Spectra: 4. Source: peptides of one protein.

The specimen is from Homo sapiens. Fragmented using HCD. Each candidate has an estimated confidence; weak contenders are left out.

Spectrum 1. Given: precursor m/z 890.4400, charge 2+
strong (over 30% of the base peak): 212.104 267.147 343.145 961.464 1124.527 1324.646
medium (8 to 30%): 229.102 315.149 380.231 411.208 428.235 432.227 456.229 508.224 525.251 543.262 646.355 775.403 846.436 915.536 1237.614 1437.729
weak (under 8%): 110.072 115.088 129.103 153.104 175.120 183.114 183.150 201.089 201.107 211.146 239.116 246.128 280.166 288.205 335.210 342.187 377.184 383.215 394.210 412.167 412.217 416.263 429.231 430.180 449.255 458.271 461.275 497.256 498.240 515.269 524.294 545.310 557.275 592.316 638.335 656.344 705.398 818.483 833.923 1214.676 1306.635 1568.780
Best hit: GGPMISIYDAETEQLR
Est. probability: 99%
What each peak is:
m/z 175.120: y1
m/z 201.089: int. AE
m/z 201.107: int. PM-CO
m/z 212.104: b3
m/z 229.102: int. PM
m/z 288.205: y2
m/z 315.149: a4
m/z 342.187: int. PMI
m/z 343.145: b4
m/z 416.263: y3
m/z 428.235: a5
m/z 456.229: b5
m/z 515.269: a6
m/z 525.251: b6-H2O
m/z 543.262: b6
m/z 545.310: y4
m/z 638.335: b7-H2O
m/z 646.355: y5
m/z 656.344: b7
m/z 775.403: y6
m/z 846.436: y7
m/z 961.464: y8
m/z 1124.527: y9
m/z 1237.614: y10
m/z 1306.635: y11-H2O
m/z 1324.646: y11
m/z 1437.729: y12
m/z 1568.780: y13

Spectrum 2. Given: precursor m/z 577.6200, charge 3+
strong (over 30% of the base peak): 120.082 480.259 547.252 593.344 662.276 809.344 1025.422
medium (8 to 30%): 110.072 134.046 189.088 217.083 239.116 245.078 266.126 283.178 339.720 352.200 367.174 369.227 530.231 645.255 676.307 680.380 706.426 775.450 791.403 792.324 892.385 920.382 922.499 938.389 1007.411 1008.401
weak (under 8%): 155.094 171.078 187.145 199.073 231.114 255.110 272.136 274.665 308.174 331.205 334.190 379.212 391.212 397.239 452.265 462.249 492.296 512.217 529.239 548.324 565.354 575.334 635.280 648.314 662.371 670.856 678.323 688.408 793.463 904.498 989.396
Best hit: LTHQLLSEFDRQED
Est. probability: 99%
What each peak is:
m/z 110.072: immonium H
m/z 120.082: immonium F
m/z 134.046: y1
m/z 187.145: a2
m/z 189.088: int. SE-CO
m/z 199.073: int. SE-H2O
m/z 217.083: int. SE
m/z 239.116: int. TH
m/z 245.078: y2-H2O
m/z 266.126: int. HQ
m/z 272.136: int. DR
m/z 334.190: b3-H2O
m/z 352.200: b3
m/z 367.174: int. THQ
m/z 379.212: int. HQL
m/z 397.239: b7++
m/z 452.265: a4
m/z 462.249: b4-H2O
m/z 480.259: b4
m/z 492.296: int. HQLL
m/z 529.239: y4-H2O
m/z 547.252: y4
m/z 575.334: b5-H2O
m/z 593.344: b5
m/z 645.255: y5-NH3
m/z 662.276: y5
m/z 670.856: b11++
m/z 706.426: b6
m/z 775.450: b7-H2O
m/z 792.324: y6-NH3
m/z 793.463: b7
m/z 809.344: y6
m/z 904.498: b8-H2O
m/z 920.382: y7-H2O
m/z 922.499: b8
m/z 938.389: y7
m/z 1007.411: y8-H2O
m/z 1008.401: y8-NH3
m/z 1025.422: y8

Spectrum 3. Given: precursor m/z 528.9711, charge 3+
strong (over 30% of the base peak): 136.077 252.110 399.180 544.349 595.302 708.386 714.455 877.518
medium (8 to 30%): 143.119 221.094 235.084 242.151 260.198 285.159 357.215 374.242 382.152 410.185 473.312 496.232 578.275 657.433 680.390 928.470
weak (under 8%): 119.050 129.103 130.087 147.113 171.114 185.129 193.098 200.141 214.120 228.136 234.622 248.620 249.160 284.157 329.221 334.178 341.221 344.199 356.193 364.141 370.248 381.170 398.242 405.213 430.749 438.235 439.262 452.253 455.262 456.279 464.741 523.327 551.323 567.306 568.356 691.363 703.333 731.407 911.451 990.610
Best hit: NHFPVIYGIAVNIK
Est. probability: 99%
What each peak is:
m/z 129.103: y1-H2O
m/z 130.087: y1-NH3
m/z 136.077: immonium Y
m/z 143.119: int. GI-CO
m/z 147.113: y1
m/z 171.114: int. GI
m/z 185.129: int. IA
m/z 193.098: int. YG-CO
m/z 200.141: int. NI-CO
m/z 214.120: int. VN
m/z 221.094: int. YG
m/z 228.136: int. NI
m/z 235.084: b2-NH3
m/z 242.151: int. GIA
m/z 248.620: b4++
m/z 252.110: b2
m/z 260.198: y2
m/z 285.159: int. AVN
m/z 329.221: y6++
m/z 334.178: int. IYG
m/z 341.221: int. GIAV
m/z 344.199: int. FPV
m/z 357.215: y3-NH3
m/z 374.242: y3
m/z 381.170: b3-H2O
m/z 382.152: b3-NH3
m/z 398.242: int. IAVN
m/z 399.180: b3
m/z 405.213: int. YGIA
m/z 430.749: y8-NH3++
m/z 439.262: y8++
m/z 456.279: y4-NH3
m/z 464.741: b8++
m/z 473.312: y4
m/z 496.232: b4
m/z 544.349: y5
m/z 567.306: a5
m/z 578.275: b5-NH3
m/z 595.302: b5
m/z 657.433: y6
m/z 680.390: a6
m/z 691.363: b6-NH3
m/z 708.386: b6
m/z 714.455: y7
m/z 877.518: y8
m/z 911.451: b8-NH3
m/z 928.470: b8
m/z 990.610: y9

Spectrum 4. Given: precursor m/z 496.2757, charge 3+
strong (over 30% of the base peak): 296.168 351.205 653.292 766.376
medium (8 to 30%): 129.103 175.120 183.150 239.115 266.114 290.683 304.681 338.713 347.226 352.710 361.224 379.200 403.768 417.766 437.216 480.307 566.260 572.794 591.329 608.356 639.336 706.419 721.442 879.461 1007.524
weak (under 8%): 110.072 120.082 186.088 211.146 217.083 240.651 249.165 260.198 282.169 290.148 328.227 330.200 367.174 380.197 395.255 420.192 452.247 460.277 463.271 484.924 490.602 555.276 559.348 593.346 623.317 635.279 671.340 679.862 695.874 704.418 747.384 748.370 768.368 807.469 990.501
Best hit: KLTHQLLSEFDR
Est. probability: 99%
What each peak is:
m/z 110.072: immonium H
m/z 120.082: immonium F
m/z 175.120: y1
m/z 217.083: int. SE
m/z 239.115: int. TH
m/z 240.651: b4++
m/z 290.148: y2
m/z 296.168: b5-NH3++
m/z 304.681: b5++
m/z 352.710: b6-NH3++
m/z 361.224: b6++
m/z 367.174: int. THQ
m/z 417.766: b7++
m/z 420.192: y3-NH3
m/z 437.216: y3
m/z 463.271: b4-NH3
m/z 490.602: precursor-NH3+++
m/z 566.260: y4
m/z 572.794: y9++
m/z 591.329: b5-NH3
m/z 608.356: b5
m/z 623.317: y10++
m/z 635.279: y5-H2O
m/z 653.292: y5
m/z 679.862: y11++
m/z 704.418: b6-NH3
m/z 721.442: b6
m/z 748.370: y6-H2O
m/z 766.376: y6
m/z 879.461: y7
m/z 990.501: y8-NH3
m/z 1007.524: y8

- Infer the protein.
  Protein N-terminal asparagine amidohydrolase (NTAN1, Q96AB6).

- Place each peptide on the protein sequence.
  KLTHQLLSEFDR (138-149), LTHQLLSEFDRQED (139-152), NHFPVIYGIAVNIK (172-185), GGPMISIYDAETEQLR (211-226).

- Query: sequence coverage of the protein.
  The peptides include 45 of the 310 residues of the protein (15%).